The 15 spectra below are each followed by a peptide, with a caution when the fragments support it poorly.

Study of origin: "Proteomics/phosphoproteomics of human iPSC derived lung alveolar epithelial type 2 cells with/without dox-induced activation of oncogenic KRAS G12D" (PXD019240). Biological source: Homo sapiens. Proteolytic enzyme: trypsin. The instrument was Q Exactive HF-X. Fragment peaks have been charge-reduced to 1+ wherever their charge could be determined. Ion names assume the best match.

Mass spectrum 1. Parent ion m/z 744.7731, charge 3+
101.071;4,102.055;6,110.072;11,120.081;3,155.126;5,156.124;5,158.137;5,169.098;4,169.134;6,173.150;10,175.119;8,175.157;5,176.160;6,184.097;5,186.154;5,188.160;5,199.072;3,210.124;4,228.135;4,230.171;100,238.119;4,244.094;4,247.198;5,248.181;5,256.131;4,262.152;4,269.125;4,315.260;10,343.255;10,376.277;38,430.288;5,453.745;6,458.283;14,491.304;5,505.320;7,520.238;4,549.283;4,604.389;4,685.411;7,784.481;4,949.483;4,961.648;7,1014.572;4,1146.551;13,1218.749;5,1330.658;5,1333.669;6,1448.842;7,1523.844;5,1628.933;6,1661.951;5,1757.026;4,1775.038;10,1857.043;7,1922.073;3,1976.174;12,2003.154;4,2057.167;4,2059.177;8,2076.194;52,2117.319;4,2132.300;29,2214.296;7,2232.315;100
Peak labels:
ion	m/z
y1 +K[TMT6plex]	376.277
y2 +D	491.304
y3 +I	604.389
y4 +K[TMT6plex]	961.648
y6 +QE	1218.749
y8 +TE	1448.842
y10 +NV	1661.951
y11 +L	1775.038
b1 +[TMT6plex]-K[Succinyl]	458.283
b3 +LN	685.411
b4 +V	784.481
b6 +TE	1014.572
b9 +QEK[TMT6plex]	1628.933
b11 +ID	1857.043
y11-H2O	1757.026
a1	430.288
precursor	2232.315
imm. Q	101.071
imm. E	102.055
whole tag	230.171
Proposed peptides:
  [TMT6plex]-K[Succinyl]LNVTEQEK[TMT6plex]IDK[TMT6plex] [90%]
Explained intensity: 51%
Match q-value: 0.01
Residues the ladder does not order: T5-E6, Q7-E8

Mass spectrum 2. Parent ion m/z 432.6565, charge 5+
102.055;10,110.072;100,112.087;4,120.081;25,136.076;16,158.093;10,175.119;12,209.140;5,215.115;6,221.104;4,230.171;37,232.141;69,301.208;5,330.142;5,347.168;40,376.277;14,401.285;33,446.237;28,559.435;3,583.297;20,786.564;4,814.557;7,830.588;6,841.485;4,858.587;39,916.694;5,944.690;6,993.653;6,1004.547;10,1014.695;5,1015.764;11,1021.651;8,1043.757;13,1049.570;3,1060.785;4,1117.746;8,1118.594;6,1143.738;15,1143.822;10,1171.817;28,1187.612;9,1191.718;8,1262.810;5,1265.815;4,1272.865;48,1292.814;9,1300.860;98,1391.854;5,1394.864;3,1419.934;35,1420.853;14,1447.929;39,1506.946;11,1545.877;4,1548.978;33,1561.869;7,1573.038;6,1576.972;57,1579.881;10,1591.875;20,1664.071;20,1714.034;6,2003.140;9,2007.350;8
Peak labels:
ion	m/z
y1 +R	175.119
y2 +G	232.141
y3 +N[Deamidated]	347.168
y4 +V	446.237
y5 +H	583.297
b2 +[TMT6plex]-K[TMT6plex]K[TMT6plex]	944.690
b3 +V	1043.757
b4 +Q	1171.817
b5 +E	1300.860
b6 +F	1447.929
b7 +E	1576.972
b8 +H	1714.034
y1-NH3	158.093
y2-NH3	215.115
y3-NH3	330.142
a1	559.435
a2	916.694
a3	1015.764
a4	1143.822
a5	1272.865
a6	1419.934
a7	1548.978
imm. E	102.055
imm. H	110.072
imm. R-NH3	112.087
imm. F	120.081
whole tag	230.171
Proposed peptides:
  [TMT6plex]-K[TMT6plex]K[TMT6plex]VQEFEHVN[Deamidated]GR [99%]
Explained intensity: 68%
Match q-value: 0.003
Residues the ladder does not order: K1-K2

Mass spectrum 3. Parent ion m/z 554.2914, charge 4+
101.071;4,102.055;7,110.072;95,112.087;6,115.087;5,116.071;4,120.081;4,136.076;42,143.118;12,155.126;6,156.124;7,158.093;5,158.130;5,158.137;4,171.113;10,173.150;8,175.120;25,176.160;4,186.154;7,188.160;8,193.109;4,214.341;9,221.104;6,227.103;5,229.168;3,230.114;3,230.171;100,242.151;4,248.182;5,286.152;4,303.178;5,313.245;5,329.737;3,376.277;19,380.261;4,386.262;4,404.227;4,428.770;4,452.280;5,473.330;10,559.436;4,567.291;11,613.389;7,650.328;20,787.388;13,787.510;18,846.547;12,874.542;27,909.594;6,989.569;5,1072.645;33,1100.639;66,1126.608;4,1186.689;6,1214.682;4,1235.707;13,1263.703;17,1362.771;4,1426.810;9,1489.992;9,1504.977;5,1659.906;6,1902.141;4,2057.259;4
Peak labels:
ion	m/z
y1 +R	175.120
y2 +Q	303.178
y3 +T	404.227
y4 +Y	567.291
b2²⁺ +[TMT6plex]-K[TMT6plex]A	329.737
b3 +E	787.510
b4 +S	874.542
b6 +PE	1100.639
b7 +Y	1263.703
b8 +V	1362.771
y1-NH3	158.093
y2-NH3	286.152
y5-CH4SO	650.328
y6-CH4SO	787.388
b4-H2O²⁺	428.770
a1	559.436
a4	846.547
a6	1072.645
a7	1235.707
PE internal	227.103
TQ internal	230.114
imm. Q	101.071
imm. E	102.055
imm. H	110.072
imm. R-NH3	112.087
imm. Y	136.076
whole tag	230.171
Proposed peptides:
  [TMT6plex]-K[TMT6plex]AESPEYVHM[Oxidation]YTQR picked at isotope +1 [98%]
Explained intensity: 70%
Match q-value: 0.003
Residues the ladder does not order: K1-A2, P5-E6, H9-M10

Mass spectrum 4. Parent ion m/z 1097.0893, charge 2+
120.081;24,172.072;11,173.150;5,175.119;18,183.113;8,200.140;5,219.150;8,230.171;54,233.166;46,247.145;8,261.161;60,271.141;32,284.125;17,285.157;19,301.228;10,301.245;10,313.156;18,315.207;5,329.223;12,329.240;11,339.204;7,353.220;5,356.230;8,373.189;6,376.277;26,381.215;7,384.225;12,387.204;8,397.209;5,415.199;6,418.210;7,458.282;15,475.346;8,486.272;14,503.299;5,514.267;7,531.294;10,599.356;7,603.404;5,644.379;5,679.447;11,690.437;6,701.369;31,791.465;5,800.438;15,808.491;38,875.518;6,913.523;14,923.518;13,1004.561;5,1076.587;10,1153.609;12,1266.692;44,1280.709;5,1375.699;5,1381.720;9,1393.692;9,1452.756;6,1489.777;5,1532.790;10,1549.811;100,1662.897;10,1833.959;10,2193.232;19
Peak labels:
ion	m/z
y1 +R	175.119
y3 +FK[TMT6plex]	679.447
y4 +E	808.491
y5 +D	923.518
y7 +TE	1153.609
y8 +I	1266.692
y9 +D	1381.720
y10 +A	1452.756
y11 +P	1549.811
y12 +L	1662.897
y14 +GN	1833.959
b2 +LF	261.161
b5 +VGN	531.294
b6 +L	644.379
y4-NH3	791.465
y11-NH3	1532.790
b5-NH3	514.267
a2	233.166
a5	503.299
GN internal	172.072
FV-CO internal	219.150
FV internal	247.145
VGN internal	271.141
PAD internal	284.125
GNL internal	285.157
VGNL internal	384.225
LPAD internal	397.209
FVGN internal	418.210
imm. F	120.081
whole tag	230.171
Proposed peptides:
  LFVGNLPADITEDEFK[TMT6plex]R [99%]
Explained intensity: 65%
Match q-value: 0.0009
Residues the ladder does not order: L1-F2, G4-N5, T11-E12, F15-K16

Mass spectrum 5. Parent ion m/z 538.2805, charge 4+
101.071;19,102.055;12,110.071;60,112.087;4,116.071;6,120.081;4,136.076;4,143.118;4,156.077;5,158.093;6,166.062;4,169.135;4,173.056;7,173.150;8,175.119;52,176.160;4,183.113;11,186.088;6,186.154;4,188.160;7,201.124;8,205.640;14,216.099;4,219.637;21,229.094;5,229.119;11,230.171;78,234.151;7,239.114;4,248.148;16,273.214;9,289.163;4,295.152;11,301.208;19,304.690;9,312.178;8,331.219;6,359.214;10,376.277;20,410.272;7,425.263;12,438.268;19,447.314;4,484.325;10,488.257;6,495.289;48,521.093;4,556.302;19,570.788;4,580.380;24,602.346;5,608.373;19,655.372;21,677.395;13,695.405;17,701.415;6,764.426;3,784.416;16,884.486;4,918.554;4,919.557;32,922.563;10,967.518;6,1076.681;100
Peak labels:
ion	m/z
y1 +R	175.119
y2 +H	312.178
y3 +L	425.263
y4 +M	556.302
y5 +V	655.372
y6 +E	784.416
b1 +[TMT6plex]-A	301.208
b2 +H	438.268
b2²⁺	219.637
b3 +G	495.289
b3²⁺	248.148
b4 +I	608.373
b4²⁺	304.690
b5 +S	695.405
b8 +SQG	967.518
y1-NH3	158.093
y2-NH3	295.152
b5-H2O	677.395
b6-H2O	764.426
a1	273.214
a2	410.272
a4	580.380
GN[Deamidated] internal	173.056
IS-H2O internal	183.113
QG internal	186.088
IS internal	201.124
SQ internal	216.099
VE internal	229.119
imm. Q	101.071
imm. E	102.055
imm. H	110.071
imm. R-NH3	112.087
whole tag	230.171
Proposed peptides:
  [TMT6plex]-AHGISSQGN[Deamidated]GQVEVMLHR [80%]
  [TMT6plex]-AHGISSQGNGQ[Deamidated]VEVMLHR [5%]

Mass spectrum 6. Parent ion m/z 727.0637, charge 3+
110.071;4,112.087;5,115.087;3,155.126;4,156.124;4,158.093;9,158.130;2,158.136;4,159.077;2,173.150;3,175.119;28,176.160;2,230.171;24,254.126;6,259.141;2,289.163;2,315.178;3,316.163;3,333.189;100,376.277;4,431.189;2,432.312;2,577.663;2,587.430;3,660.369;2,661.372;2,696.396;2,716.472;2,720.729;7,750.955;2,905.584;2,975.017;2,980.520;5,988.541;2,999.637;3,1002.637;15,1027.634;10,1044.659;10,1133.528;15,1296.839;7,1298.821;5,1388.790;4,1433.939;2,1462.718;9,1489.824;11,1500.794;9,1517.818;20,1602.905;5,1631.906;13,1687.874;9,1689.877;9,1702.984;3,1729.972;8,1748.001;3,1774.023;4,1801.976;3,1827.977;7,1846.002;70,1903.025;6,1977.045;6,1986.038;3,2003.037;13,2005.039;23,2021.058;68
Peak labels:
ion	m/z
y1 +R	175.119
y3 +GT	333.189
y6 +IVD	660.369
y10	1133.528
b1 +[TMT6plex]-K[TMT6plex]	587.430
b2 +E	716.472
b5 +TAR	1044.659
b9	1517.818
b11 +IV	1729.972
y1-NH3	158.093
y2-NH3	259.141
y3-H2O	315.178
y3-NH3	316.163
y4-NH3	431.189
b5-NH3	1027.634
b9-NH3	1500.794
b12-NH3	1827.977
b14-NH3	1986.038
a9	1489.824
precursor-NH3³⁺	720.729
GT internal	159.077
imm. R-NH3	112.087
whole tag	230.171
y6 M+1	661.372
Proposed peptides:
  [TMT6plex]-K[TMT6plex]ETARPSC[Carbamidomethyl]EIVDGTR picked at isotope +2 [99%]
Explained intensity: 46%
Residues the ladder does not order: T3-R5, P6-E9, I10-V11, G13-T14

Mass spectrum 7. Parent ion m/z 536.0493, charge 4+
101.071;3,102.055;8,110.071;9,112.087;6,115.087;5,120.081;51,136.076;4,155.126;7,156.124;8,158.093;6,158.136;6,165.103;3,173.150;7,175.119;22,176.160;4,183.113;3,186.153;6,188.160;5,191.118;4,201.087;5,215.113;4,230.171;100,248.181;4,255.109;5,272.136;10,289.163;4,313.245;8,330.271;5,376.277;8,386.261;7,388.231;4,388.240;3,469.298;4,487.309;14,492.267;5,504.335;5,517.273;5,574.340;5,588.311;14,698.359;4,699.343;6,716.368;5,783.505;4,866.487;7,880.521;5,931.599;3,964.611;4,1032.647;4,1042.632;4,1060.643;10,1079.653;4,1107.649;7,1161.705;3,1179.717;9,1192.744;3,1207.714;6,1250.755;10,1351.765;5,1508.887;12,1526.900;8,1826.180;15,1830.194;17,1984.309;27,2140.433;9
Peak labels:
ion	m/z
y1 +R	175.119
y2 +N	289.163
y3 +V	388.231
y4 +E	517.273
y5 +A	588.311
y6 +Q	716.368
b2 +EK[TMT6plex]	487.309
b3 +S	574.340
b5 +EK[TMT6plex]	1060.643
b6 +F	1207.714
y1-NH3	158.093
y2-NH3	272.136
y6-H2O	698.359
y6-NH3	699.343
b2-H2O	469.298
b5-H2O	1042.632
a1	102.055
a5	1032.647
a6	1179.717
K[TMT6plex]SEK[TMT6plex] internal	931.599
imm. Q	101.071
imm. R-NH3	112.087
imm. F	120.081
whole tag	230.171
Proposed peptides:
  EK[TMT6plex]SEK[TMT6plex]FAFQAEVNR [99%]
Explained intensity: 53%
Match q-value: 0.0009
Residues the ladder does not order: E1-K2, E4-K5, A7-F8

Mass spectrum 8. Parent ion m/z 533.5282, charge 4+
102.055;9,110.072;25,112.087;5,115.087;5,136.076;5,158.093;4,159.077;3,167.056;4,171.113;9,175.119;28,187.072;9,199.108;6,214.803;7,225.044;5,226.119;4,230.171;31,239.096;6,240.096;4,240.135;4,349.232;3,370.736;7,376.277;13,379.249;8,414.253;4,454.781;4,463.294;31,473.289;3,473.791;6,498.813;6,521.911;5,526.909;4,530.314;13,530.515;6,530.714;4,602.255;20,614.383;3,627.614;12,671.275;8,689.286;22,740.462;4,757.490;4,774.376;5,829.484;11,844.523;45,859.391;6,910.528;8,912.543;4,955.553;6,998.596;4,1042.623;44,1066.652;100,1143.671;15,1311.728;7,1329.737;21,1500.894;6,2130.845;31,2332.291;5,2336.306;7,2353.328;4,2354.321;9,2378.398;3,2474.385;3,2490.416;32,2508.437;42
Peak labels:
ion	m/z
y1 +R	175.119
y6	844.523
y7²⁺ +T	473.289
y8 +P	1042.623
y9 +T	1143.671
y11 +GE	1329.737
b6	602.255
b7 +S	689.286
b9 +IG	859.391
y1-NH3	158.093
y6-NH3²⁺	414.253
y11-H2O	1311.728
b7-H2O	671.275
PGA internal	226.119
imm. E	102.055
imm. R-NH3	112.087
whole tag	230.171
Proposed peptides:
  TDRGGDSIGETPTPGASK[TMT6plex]R [99%]
Explained intensity: 35%
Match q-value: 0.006
Residues the ladder does not order: T1-D6, P14-K18

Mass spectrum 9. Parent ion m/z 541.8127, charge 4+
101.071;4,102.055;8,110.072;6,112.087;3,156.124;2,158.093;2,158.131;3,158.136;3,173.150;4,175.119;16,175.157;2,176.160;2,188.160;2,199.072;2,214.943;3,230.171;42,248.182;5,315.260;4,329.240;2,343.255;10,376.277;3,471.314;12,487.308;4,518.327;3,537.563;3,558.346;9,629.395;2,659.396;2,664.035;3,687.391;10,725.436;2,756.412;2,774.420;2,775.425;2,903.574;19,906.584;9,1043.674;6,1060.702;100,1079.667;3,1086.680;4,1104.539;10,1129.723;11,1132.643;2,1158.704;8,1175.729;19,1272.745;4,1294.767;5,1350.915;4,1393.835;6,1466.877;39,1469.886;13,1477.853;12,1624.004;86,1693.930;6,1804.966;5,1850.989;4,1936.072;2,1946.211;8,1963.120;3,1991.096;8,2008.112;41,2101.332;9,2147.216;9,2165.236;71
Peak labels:
ion	m/z
y1 +R	175.119
y5	1060.702
y6 +N[Deamidated]	1175.729
y9 +STN	1477.853
y11 +SE	1693.930
b1 +[TMT6plex]-L	343.255
b2 +Q	471.314
b3 +S	558.346
b4 +E	687.391
b5 +S	774.420
b8 +TNN[Deamidated]	1104.539
y1-NH3	158.093
y3-NH3	629.395
y5-NH3	1043.674
y6-NH3	1158.704
y7-NH3	1272.745
y12-NH3	1804.966
b5-H2O	756.412
a1	315.260
a4	659.396
imm. Q	101.071
imm. E	102.055
imm. R-NH3	112.087
whole tag	230.171
Proposed peptides:
  [TMT6plex]-LQSESTNN[Deamidated]GK[TMT6plex]NK[TMT6plex]R [99%]
Explained intensity: 42%
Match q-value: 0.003
Residues the ladder does not order: T6-N7, G9-K12

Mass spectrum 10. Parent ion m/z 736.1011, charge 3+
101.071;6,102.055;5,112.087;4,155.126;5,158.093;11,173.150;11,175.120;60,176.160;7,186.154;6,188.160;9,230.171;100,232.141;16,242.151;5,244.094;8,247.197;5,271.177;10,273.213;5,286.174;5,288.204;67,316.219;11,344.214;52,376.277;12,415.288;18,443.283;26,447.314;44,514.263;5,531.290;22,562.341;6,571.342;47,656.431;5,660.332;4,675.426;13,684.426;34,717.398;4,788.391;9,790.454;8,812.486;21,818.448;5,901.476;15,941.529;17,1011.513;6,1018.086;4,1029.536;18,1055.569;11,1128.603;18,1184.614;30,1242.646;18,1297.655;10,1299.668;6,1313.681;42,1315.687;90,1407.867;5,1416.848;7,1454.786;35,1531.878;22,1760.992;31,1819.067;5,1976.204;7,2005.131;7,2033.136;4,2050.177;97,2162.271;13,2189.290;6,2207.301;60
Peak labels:
ion	m/z
y1 +K[TMT6plex]	376.277
y2 +A	447.314
y3 +D	562.341
y4 +L	675.426
y5 +D	790.454
y11	1976.204
b4	717.398
b5 +T	818.448
b8 +IQK[TMT6plex]	1416.848
b9 +D	1531.878
imm. Q	101.071
imm. E	102.055
whole tag	230.171
Proposed peptides:
  TEK[TMT6plex]ETIQK[TMT6plex]DLDAK[TMT6plex] [90%]
Explained intensity: 19%
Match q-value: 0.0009
Residues the ladder does not order: T1-E2, K3-E4, I6-K8

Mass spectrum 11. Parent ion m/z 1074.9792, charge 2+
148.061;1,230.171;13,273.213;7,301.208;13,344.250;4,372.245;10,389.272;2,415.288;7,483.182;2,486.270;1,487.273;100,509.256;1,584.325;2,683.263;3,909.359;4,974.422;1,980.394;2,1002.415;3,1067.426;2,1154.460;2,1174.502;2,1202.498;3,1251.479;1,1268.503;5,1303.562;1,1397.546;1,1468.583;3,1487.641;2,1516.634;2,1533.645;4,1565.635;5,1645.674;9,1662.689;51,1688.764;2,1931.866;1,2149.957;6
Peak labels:
ion	m/z
y1 +E	148.061
y7	683.263
y9 +PE	909.359
y10 +A	980.394
y11 +S	1067.426
y12 +S	1154.460
y13 +N	1268.503
y14 +E	1397.546
y15 +A	1468.583
y16 +P	1565.635
y17 +P	1662.689
b1 +[TMT6plex]-A	301.208
b2 +A	372.245
b3 +D	487.273
b4 +P	584.325
b15	1688.764
y13-NH3	1251.479
y17-NH3	1645.674
a1	273.213
a2	344.250
whole tag	230.171
Proposed peptides:
  [TMT6plex]-AADPPAENSSAPEAEQGGAE, carrying a sodium ion in place of a proton (+21.982 Da) at an undetermined site [90%]

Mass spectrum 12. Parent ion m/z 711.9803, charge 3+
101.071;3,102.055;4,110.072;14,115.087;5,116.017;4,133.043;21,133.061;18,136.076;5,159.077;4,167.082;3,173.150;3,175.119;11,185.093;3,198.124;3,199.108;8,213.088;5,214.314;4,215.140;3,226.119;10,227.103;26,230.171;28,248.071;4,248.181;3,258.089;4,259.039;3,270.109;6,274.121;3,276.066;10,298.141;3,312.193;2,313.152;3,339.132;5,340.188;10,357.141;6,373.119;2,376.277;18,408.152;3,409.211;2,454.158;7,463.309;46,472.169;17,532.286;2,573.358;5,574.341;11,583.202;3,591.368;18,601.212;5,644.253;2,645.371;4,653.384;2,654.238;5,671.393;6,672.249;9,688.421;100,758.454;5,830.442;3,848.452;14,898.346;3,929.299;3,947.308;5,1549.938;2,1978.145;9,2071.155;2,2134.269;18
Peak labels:
ion	m/z
y1 +K[TMT6plex]	376.277
y2 +S	463.309
y3 +Q	591.368
y4 +P	688.421
y5 +C[Carbamidomethyl]	848.452
b2 +DC[Carbamidomethyl]	276.066
b3 +P	373.119
b9	947.308
y3-H2O	573.358
y3-NH3	574.341
y4-NH3	671.393
y5-H2O	830.442
b9-H2O	929.299
a2	248.071
PD-CO internal	185.093
PQ-CO internal	198.124
PE-CO internal	199.108
PD internal	213.088
PQ internal	226.119
PE internal	227.103
C[Carbamidomethyl]P internal	258.089
PDG internal	270.109
IC[Carbamidomethyl] internal	274.121
EAP internal	298.141
PQS internal	313.152
PEI internal	340.188
PDGS internal	357.141
PDGSD internal	472.169
PDGSDE internal	601.212
imm. Q	101.071
imm. E	102.055
imm. C(cam)	133.043
whole tag	230.171
Proposed peptides:
  DC[Carbamidomethyl]PDGSDEAPEIC[Carbamidomethyl]PQSK[TMT6plex] [99%]
Explained intensity: 71%
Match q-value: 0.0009
Residues the ladder does not order: D1-C2, D4-A9, P10-I12

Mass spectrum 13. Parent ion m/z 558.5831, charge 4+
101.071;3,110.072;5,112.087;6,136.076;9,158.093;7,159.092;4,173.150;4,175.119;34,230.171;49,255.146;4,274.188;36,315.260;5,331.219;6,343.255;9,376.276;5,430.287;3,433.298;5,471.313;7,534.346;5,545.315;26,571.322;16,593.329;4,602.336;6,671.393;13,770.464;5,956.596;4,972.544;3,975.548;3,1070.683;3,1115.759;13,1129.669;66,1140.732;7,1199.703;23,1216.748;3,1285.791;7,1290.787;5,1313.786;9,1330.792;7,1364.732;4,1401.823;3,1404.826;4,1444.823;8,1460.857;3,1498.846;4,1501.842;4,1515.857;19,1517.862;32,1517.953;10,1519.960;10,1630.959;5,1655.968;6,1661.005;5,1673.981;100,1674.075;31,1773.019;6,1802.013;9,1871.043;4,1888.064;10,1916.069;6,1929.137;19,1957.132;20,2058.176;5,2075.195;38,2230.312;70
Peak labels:
ion	m/z
y1 +R	175.119
y2 +V	274.188
y5 +PAE	571.322
y10	1460.857
y12 +AV	1630.959
y14 +QE	1888.064
b1 +[TMT6plex]-I	343.255
b2 +Q	471.313
b4 +EA	671.393
b5 +V	770.464
b7 +YK[TMT6plex]	1290.787
b8 +N	1404.826
b13	1957.132
y1-NH3	158.093
y14-NH3	1871.043
a1	315.260
a13	1929.137
precursor	2230.312
imm. Q	101.071
imm. R-NH3	112.087
imm. Y	136.076
whole tag	230.171
Proposed peptides:
  [TMT6plex]-IQEAVYK[TMT6plex]NVRPAEVR picked at isotope +1 [99%]
Explained intensity: 39%
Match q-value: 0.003
Residues the ladder does not order: Y6-K7, V9-R10, P11-E13

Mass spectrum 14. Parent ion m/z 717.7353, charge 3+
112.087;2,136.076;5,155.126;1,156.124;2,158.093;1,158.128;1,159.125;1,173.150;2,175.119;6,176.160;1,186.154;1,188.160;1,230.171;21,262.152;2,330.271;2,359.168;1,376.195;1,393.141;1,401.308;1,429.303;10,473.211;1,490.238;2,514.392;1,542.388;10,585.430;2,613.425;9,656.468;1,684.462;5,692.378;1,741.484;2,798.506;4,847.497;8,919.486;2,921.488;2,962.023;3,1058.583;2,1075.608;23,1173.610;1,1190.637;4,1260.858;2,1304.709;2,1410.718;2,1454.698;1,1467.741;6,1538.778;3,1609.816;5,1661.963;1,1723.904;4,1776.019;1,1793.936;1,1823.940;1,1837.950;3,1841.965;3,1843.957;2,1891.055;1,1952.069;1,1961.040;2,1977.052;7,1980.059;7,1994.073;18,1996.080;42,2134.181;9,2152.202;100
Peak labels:
ion	m/z
y1 +R	175.119
y2 +S	262.152
y3 +N	376.195
y4 +N	490.238
y5 +K[TMT6plex]	847.497
y7 +VE	1075.608
y8 +D	1190.637
y10 +GY	1410.718
y11 +G	1467.741
y12 +A	1538.778
y13 +A	1609.816
y15 +AL	1793.936
b2 +[TMT6plex]-KA	429.303
b3 +L	542.388
b4 +A	613.425
b5 +A	684.462
b6 +G	741.484
b7 +G	798.506
b11	1304.709
b12 +K[TMT6plex]	1661.963
b13 +N	1776.019
y1-NH3	158.093
y3-NH3	359.168
y4-NH3	473.211
y8-NH3	1173.610
b9-H2O	1058.583
a1	330.271
a2	401.308
a3	514.392
a4	585.430
a5	656.468
GGYD internal	393.141
imm. R-NH3	112.087
imm. Y	136.076
whole tag	230.171
Proposed peptides:
  [TMT6plex]-KALAAGGYDVEK[TMT6plex]NNSR [95%]
Explained intensity: 41%
Residues the ladder does not order: V10-E11

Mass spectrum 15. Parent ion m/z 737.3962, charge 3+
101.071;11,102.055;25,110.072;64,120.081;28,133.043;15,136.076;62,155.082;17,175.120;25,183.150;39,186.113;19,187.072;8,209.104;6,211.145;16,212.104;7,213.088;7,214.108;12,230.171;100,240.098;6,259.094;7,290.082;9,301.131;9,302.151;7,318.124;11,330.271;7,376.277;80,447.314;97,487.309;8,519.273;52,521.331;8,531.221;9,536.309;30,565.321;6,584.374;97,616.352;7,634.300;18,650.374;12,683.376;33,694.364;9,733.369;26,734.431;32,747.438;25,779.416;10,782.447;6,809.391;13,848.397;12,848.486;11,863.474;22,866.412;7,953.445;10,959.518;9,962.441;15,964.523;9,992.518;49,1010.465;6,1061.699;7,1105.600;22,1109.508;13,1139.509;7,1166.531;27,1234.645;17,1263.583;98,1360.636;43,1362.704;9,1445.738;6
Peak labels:
ion	m/z
y1 +K[TMT6plex]	376.277
y2 +A	447.314
y3 +H	584.374
y4 +Y	747.438
y5 +T	848.486
b3 +[TMT6plex]-LYK[Succinyl]	734.431
b4 +E	863.474
b5 +E	992.518
b6 +L	1105.600
b7 +E	1234.645
b8 +Q	1362.704
y6-NH3	959.518
b9-H2O	1445.738
a5	964.523
HA internal	209.104
EE internal	259.094
YH internal	301.131
imm. Q	101.071
imm. E	102.055
imm. H	110.072
imm. Y	136.076
whole tag	230.171
Proposed peptides:
  [TMT6plex]-LYK[Succinyl]EELEQTYHAK[TMT6plex] [90%]
Explained intensity: 51%
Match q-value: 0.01
Residues the ladder does not order: L1-K3